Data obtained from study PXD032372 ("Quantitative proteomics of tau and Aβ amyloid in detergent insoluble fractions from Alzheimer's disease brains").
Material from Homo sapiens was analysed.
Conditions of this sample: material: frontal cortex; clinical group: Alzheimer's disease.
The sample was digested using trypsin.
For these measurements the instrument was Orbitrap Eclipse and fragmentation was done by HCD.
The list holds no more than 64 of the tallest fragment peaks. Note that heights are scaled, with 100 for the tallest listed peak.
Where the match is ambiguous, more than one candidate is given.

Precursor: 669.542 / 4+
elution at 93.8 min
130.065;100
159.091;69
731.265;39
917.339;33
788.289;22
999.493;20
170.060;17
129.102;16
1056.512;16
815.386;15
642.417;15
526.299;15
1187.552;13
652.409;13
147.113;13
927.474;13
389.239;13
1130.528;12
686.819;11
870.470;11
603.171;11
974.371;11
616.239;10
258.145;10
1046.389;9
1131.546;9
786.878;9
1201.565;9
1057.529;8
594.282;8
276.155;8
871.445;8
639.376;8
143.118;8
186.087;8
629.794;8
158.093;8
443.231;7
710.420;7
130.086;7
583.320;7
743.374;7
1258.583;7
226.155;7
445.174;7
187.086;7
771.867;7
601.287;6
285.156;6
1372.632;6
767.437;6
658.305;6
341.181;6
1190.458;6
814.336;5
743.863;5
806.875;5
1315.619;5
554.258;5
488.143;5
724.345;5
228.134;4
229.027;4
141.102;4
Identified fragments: 159.091: immonium W, 731.265: b6, 917.339: b7, 129.102: y1-H2O, 1056.512: y8, 815.386: y14^2+, 1187.552: y9, 147.113: y1, 927.474: y7, 389.239: y3, 686.819: y11^2+, 603.171: int PDC(+57.02)DD, 616.239: b5, 258.145: y2-H2O, 1046.389: b8, 594.282: y9^2+, 276.155: y2, 186.087: int NA, 629.794: y10^2+, 158.093: int NA-CO, 130.086: y1-NH3, 583.320: y4, 1258.583: y10, 226.155: b2, 771.867: y13^2+, 285.156: int GLN, 1372.632: y11, 767.437: y6, 341.181: b3, 806.875: y14-NH3^2+, 488.143: int PDC(+57.02)D, 228.134: int LN
Match: KPDC(+57.02)DDWESGLNAMEC(+57.02)ALH(+57.02)LEK (0.40); KPDC(+57.02)DDWESGLNAME(+57.02)C(+57.02)ALHLEK (0.05)
Measured neutral mass: 2674.139 Da